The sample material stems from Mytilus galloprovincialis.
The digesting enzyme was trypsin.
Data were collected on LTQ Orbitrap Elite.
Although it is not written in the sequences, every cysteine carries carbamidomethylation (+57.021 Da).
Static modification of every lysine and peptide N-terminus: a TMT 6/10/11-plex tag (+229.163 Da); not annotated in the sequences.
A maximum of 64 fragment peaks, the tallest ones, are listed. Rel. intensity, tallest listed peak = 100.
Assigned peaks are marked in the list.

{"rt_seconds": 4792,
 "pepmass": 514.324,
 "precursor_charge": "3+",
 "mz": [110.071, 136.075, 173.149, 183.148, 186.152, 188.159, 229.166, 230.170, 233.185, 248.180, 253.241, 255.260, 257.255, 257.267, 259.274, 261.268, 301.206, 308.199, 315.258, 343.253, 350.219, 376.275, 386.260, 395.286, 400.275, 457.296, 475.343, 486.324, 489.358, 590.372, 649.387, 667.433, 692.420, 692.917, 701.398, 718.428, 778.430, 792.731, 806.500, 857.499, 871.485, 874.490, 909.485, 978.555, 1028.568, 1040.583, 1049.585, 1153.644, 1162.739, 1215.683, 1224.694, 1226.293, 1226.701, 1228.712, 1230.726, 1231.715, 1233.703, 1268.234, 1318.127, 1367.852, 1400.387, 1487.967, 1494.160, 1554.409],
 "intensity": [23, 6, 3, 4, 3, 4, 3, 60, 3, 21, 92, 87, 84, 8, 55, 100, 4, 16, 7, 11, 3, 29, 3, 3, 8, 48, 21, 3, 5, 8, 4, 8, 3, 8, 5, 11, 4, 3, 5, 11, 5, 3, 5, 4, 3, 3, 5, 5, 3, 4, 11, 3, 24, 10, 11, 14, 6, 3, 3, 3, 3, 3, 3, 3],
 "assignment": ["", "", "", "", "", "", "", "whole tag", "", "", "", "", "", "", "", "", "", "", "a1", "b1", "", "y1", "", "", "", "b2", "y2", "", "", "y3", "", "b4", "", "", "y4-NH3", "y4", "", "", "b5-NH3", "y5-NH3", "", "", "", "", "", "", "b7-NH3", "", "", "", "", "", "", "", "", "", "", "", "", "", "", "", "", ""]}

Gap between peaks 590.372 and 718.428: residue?
The gap is 128.056, which matches glutamine (Q), residue mass 128.059.

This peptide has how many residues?
9 residues in total.

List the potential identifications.
* LNPIRQDVK - secure

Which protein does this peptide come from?
Inorganic pyrophosphatase (MGAL_10B029702, A0A8B6HD25), residues 115 to 123; it is shared, with other genes numbering 1.

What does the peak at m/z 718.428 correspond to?
The ion observed at m/z 718.428 is y4. It represents the last 4 residues (QDVK), charge 1+.